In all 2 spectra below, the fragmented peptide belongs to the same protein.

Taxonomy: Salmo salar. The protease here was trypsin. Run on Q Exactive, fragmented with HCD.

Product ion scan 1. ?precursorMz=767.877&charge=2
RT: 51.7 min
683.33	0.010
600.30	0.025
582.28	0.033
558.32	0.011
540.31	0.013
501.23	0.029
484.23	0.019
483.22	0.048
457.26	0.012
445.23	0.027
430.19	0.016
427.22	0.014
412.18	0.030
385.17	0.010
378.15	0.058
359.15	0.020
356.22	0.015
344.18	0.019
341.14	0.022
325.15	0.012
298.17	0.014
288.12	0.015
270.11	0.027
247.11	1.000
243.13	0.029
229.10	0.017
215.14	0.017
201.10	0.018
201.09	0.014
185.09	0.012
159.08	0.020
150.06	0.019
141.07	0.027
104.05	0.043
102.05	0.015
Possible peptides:
* GTEAAAVTTIEIMPM: very high, 99%
Marked peaks: y1 at 150.06 | y2 at 247.11 | y3 at 378.15 | b2 at 159.08 | b3 at 288.12 | b4 at 359.15 | b5 at 430.19 | b6 at 501.23 | b7 at 600.30 | y2-H2O at 229.10 | b2-H2O at 141.07 | b3-H2O at 270.11 | b4-H2O at 341.14 | b5-H2O at 412.18 | b6-H2O at 483.22 | b7-H2O at 582.28 | b8-H2O at 683.33 | int(EA) at 201.09 | int(TI) at 215.14 | int(IE) at 243.13 | int(TIE) at 344.18 | int(IEI) at 356.22 | int(TTIE) at 445.23 | int(TIEI) at 457.26 | immonium E at 102.05 | immonium M at 104.05

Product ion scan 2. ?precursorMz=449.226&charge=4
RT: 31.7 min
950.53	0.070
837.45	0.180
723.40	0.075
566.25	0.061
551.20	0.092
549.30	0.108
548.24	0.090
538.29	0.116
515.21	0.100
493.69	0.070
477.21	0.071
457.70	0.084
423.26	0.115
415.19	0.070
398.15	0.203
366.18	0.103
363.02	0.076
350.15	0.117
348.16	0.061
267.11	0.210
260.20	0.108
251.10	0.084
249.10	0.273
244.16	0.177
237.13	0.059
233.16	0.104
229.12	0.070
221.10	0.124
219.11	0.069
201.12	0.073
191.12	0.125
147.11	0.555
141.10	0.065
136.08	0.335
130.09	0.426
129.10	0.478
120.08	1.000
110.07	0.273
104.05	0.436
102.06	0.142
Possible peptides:
* MEHVEAFINK(cam)DYLK: high, 90%
Marked peaks: y1 at 147.11 | y2 at 260.20 | y3 at 423.26 | y4 at 538.29 | y5 at 723.40 | y6 at 837.45 | y7 at 950.53 | y8^2 at 549.30 | b3 at 398.15 | y1-H2O at 129.10 | y1-NH3 at 130.09 | int(AF-CO) at 191.12 | int(VE-CO) at 201.12 | int(AF) at 219.11 | int(VE) at 229.12 | int(HV) at 237.13 | int(EH-H2O) at 249.10 | int(EH) at 267.11 | int(EHV-H2O) at 348.16 | int(EHV) at 366.18 | int(NK(cam)D) at 415.19 | immonium E at 102.06 | immonium M at 104.05 | immonium H at 110.07 | immonium F at 120.08 | immonium Y at 136.08

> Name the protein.
Alpha-1-antitrypsin homolog (LOC106608112, A0A1S3SAE4).

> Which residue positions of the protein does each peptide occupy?
MEHVEAFINKDYLK (292-305), GTEAAAVTTIEIMPM (376-390).

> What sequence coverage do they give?
29 of the 426 residues, or 7%.